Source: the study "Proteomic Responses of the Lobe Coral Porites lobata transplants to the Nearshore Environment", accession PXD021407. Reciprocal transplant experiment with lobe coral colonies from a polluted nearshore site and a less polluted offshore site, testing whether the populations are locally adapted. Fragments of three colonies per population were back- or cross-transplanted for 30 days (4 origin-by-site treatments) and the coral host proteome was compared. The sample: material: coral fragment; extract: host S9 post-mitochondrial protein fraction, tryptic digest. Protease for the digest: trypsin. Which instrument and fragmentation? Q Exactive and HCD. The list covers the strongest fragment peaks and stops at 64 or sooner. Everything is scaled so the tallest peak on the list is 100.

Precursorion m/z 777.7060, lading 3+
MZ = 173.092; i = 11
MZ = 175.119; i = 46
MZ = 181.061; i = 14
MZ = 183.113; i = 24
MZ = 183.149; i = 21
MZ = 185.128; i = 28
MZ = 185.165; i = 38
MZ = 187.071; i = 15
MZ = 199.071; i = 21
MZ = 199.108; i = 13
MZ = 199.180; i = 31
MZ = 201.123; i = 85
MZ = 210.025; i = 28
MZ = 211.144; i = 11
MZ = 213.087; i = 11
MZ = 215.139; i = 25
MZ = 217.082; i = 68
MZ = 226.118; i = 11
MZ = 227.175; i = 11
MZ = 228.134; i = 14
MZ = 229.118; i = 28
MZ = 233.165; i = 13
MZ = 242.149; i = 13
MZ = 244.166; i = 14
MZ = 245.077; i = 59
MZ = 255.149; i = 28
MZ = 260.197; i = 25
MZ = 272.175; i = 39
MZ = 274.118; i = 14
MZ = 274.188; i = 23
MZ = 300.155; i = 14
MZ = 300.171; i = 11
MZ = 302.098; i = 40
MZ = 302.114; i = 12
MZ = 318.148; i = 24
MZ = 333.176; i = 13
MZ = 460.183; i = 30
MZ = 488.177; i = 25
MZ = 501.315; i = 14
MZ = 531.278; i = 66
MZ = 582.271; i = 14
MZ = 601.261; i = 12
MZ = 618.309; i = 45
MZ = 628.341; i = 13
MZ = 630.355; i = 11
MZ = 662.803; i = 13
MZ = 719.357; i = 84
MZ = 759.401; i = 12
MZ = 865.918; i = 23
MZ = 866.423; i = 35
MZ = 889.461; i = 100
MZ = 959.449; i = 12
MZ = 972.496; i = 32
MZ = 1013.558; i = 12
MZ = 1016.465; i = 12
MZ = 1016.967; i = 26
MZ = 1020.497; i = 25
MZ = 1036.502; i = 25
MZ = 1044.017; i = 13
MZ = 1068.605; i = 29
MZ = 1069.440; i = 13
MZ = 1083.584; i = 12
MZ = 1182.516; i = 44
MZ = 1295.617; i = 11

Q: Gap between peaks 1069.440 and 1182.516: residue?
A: Spacing 113.076 -> leucine or isoleucine (L/I), residue mass 113.084.

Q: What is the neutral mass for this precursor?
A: The value is 2330.096 Da, the product of (m/z − 1.00728) and 3.

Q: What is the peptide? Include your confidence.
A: DEGWLAEHMLIM(+15.99)GLTSPTGEK
Confidence in the match: secure, 99%
Could also be: none in contention

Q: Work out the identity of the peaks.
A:
y3	333.18
y5	531.28
y6	618.31
y7	719.36
y9	889.46
y10	1036.50
y16^2	865.92
y19^2	1044.02
b2	245.08
b3	302.10
b4	488.18
b5	601.26
b9	1069.44
b10	1182.52
b11	1295.62
y10-CH4SO	972.50
a2	217.08
a4	460.18
internal IM(+15.99)G	318.15
y16^2 iso1	866.42

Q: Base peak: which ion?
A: m/z 889.461 is labelled y9, which refers to the last 9 residues (GLTSPTGEK), charge 1+.

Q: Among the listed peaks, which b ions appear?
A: b2, b3, b4, b5, b9, b10 and b11.

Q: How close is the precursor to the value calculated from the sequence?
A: By calculation the m/z is 777.7047, which means an error of +1.7 ppm.